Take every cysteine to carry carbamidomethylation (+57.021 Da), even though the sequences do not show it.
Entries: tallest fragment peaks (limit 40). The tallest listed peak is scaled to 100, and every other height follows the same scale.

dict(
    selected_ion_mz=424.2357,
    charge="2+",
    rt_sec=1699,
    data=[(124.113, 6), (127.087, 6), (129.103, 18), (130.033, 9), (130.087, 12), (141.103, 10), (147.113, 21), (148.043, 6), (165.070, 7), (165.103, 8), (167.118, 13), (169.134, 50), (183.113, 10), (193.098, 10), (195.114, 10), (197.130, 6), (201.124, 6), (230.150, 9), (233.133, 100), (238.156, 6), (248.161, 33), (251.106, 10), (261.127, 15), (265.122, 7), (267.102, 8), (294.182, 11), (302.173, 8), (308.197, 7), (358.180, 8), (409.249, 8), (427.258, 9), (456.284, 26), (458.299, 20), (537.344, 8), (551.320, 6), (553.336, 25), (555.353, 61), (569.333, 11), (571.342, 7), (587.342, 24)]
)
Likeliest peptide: M(+15.99)LPETLK
Estimated confidence: highly likely
Next best: none
Mods: oxidation on M1
Chemical formula: C37H66N8O12S
Monoisotopic mass: 846.4521 Da
Error: +5.6 ppm
Bonds covered: 3 of 6
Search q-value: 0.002
Labelled peaks: y1-18 (129.103) | y1-17 (130.087) | y1 (147.113) | b2-64 (197.130) | a2 (233.133) | b2 (261.127) | b3-64 (294.182) | b3 (358.180) | y5-18 (569.333) | y5 (587.342)

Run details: Proteins were subjected to digestion with trypsin. Run on Q Exactive HF-X, fragmented with HCD.